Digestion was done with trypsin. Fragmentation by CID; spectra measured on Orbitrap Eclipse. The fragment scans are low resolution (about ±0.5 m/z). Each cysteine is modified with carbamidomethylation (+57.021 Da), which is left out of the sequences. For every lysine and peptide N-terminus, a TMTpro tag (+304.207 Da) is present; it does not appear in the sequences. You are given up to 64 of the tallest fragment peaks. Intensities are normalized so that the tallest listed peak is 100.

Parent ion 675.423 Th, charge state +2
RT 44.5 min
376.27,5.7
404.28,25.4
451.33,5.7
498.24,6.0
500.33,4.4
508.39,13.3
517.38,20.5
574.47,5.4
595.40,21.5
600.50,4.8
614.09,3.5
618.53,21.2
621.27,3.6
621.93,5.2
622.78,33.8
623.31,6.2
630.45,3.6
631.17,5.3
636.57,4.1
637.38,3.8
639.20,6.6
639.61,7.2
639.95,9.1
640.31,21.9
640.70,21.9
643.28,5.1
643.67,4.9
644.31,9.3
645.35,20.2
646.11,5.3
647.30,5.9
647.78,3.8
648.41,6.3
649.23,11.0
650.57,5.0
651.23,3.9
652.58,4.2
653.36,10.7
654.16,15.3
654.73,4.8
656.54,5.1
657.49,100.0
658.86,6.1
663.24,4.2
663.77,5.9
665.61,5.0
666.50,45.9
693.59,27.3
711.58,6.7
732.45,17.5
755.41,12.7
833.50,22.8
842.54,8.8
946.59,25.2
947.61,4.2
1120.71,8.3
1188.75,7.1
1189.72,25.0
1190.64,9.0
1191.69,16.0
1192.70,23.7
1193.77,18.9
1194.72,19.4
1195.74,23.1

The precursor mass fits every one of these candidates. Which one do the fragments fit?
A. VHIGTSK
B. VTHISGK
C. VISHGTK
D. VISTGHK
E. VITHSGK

Best fit: E
b and y ions with a match: 6 for A, 7 for B, 5 for C, 6 for D and 11 for E.

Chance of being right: 99%
Annotated peaks: y1 +K (451.33), y2 +G (508.39), y3 +S (595.40), y4 +H (732.45), y5 +T (833.50), y6 +I (946.59), b1 +V (404.28), b2 +I (517.38), b3 +T (618.53), b4 +H (755.41), b5 +S (842.54), b3-H2O (600.50), a1 (376.27), prec-H2O²⁺ (666.50), y6 13C (947.61)